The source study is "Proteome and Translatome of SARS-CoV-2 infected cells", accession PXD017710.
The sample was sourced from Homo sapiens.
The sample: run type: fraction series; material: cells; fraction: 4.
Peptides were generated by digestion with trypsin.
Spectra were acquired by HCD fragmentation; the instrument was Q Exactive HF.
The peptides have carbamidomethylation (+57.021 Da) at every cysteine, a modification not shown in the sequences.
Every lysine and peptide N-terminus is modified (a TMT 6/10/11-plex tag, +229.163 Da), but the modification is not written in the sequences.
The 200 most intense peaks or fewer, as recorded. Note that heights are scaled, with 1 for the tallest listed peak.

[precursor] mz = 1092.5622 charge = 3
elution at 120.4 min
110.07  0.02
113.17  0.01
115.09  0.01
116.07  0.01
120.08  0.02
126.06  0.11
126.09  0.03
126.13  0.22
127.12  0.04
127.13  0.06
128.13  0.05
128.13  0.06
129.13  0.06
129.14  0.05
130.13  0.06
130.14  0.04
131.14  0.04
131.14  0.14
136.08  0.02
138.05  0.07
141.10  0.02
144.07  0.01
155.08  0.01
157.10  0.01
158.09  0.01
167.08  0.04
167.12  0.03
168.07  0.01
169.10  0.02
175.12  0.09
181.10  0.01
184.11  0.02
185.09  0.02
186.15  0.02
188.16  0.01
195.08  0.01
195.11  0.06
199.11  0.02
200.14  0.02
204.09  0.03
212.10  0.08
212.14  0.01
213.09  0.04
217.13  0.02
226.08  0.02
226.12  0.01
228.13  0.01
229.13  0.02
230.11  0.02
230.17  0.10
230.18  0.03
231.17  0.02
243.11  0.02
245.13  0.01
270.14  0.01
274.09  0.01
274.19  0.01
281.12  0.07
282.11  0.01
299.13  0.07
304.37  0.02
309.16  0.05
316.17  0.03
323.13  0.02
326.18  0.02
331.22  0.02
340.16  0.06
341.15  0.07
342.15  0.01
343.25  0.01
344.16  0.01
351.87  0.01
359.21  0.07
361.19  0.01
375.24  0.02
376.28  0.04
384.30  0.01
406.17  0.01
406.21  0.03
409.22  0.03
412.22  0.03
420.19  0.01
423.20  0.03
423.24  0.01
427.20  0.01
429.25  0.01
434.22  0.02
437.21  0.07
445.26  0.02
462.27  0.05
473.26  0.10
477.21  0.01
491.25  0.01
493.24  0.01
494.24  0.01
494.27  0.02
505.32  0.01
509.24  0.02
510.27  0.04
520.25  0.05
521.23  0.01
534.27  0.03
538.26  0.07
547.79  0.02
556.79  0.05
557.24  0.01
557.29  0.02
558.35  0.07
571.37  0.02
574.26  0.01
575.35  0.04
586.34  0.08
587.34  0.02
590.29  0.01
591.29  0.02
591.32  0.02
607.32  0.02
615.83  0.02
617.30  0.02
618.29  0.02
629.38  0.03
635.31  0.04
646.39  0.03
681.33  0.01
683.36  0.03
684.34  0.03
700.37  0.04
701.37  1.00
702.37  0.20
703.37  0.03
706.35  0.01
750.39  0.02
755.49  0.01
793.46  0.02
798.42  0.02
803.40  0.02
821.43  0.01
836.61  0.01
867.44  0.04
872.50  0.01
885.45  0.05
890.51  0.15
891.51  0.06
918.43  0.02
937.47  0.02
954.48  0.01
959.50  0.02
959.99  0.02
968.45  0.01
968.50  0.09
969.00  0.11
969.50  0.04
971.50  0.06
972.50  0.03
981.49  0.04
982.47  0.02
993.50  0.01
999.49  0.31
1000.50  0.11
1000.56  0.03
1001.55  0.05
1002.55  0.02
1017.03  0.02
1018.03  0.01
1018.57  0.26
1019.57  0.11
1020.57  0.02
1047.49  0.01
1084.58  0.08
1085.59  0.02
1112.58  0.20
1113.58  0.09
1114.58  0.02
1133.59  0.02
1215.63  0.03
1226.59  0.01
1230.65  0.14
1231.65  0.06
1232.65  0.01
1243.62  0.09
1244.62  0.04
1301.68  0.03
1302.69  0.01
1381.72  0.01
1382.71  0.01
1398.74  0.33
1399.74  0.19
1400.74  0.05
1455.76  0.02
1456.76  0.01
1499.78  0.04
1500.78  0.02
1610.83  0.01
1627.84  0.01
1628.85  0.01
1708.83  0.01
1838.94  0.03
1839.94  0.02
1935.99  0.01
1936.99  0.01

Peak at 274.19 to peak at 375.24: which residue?
Observed 101.05, residue mass 101.05, matched to threonine (T).

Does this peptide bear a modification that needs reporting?
No, none.

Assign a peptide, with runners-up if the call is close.
ENLDPSNLMPPPNQTPAPDQPFALSTVR (prob. 0.99)

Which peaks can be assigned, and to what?
701.37 (b4); 1398.74 (y13); 999.49 (b7); 1018.57 (y9); 126.13 (reporter); 702.37 (b4 iso1); 1112.58 (b8); 1399.74 (y13 iso1); 890.51 (y8); 1230.65 (y11); 131.14 (reporter); 1000.50 (b7 iso1); 1019.57 (y9 iso1); 969.00 (y18(2+) iso1); 230.17 (cleaved tag); 473.26 (b2); 968.50 (y18(2+)); 1243.62 (b9); 175.12 (y1); 1113.58 (b8 iso1); 586.34 (b3); 1084.58 (a8); 212.10 (int. PN); 558.35 (a3); 359.21 (b1); 341.15 (int. PDQ); 538.26 (int. PPNQT); 437.21 (int. PPNQ); 281.12 (int. PSN-18); 299.13 (int. PSN); 129.13 (reporter); 195.11 (int. PP); 340.16 (int. PNQ); 130.13 (reporter); 1231.65 (y11 iso1); 127.13 (reporter); 891.51 (y8 iso1); 971.50 (a7); 128.13 (reporter); 309.16 (int. PPN); 128.13 (reporter); 129.14 (reporter); 1001.55 (y9-17); 885.45 (b6); 1400.74 (y13 iso2); 462.27 (y4); 127.12 (reporter); 981.49 (b7-18); 167.08 (int. PS-18); 131.14 (reporter); 867.44 (b6-18); 575.35 (y5); 130.14 (reporter); 635.31 (int. PPPNQT); 213.09 (int. DP); 969.50 (y18(2+) iso2); 1244.62 (b9 iso1); 1499.78 (y14); 534.27 (int. PPPNQ); 406.21 (int. PPPN); 1838.94 (y17); 684.34 (b4-17); 1301.68 (y12); 412.22 (int. PSNL); 1215.63 (a9); 683.36 (b4-18); 703.37 (b4 iso2); 972.50 (a7 iso1); 646.39 (y6); 1000.56 (y9-18); 316.17 (int. PFA); 167.12 (int. PP-28); 185.09 (int. PS); 1020.57 (y9 iso2); 331.22 (a1); 120.08 (imm F); 587.34 (b3 iso1); 217.13 (int. PF-28); 798.42 (b5); 230.11 (int. QT); 1017.03 (y19(2+)); 141.10 (int. PA-28); 375.24 (y3); 1114.58 (b8 iso2); 1085.59 (a8 iso1); 615.83 (y11(2+)); 1839.94 (y17 iso1); 243.11 (int. NQ); 959.50 (y18-18(2+)); 1133.59 (y10); 982.47 (b7-17); 1002.55 (y9-17 iso1); 607.32 (y11-17(2+)); 169.10 (int. PA); 445.26 (a2); 1500.78 (y14 iso1); 231.17 (cleaved tag iso1); 509.24 (int. PAPDQ); 200.14 (int. NL-28); 959.99 (y18-18(2+) iso1); 199.11 (int. TP); 793.46 (y7); 184.11 (int. PN-28); 1232.65 (y11 iso2); 1381.72 (y13-17); 1936.99 (y18 iso1); 1382.71 (y13-17 iso1); 1226.59 (b9-17); 226.12 (int. QP); 1610.83 (y15-17); 1302.69 (y12 iso1); 1627.84 (y15); 245.13 (int. PF); 181.10 (int. TP-18); 158.09 (y1-17); 429.25 (int. PFAL); 270.14 (int. TPA); 872.50 (y8-18); 228.13 (int. NL); 1935.99 (y18); 1628.85 (y15 iso1); 157.10 (int. PS-28); 274.19 (y2); 342.15 (int. PDQ iso1); 344.16 (int. NQT)

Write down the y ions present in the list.
y1, y2, y3, y4, y5, y6, y7, y8, y9, y10, y11, y12, y13, y14, y15, y17, y18 and y19.

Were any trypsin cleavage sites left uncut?
The peptide contains none.

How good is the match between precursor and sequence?
The m/z should be 1092.5571 in theory, so the error is +4.7 ppm.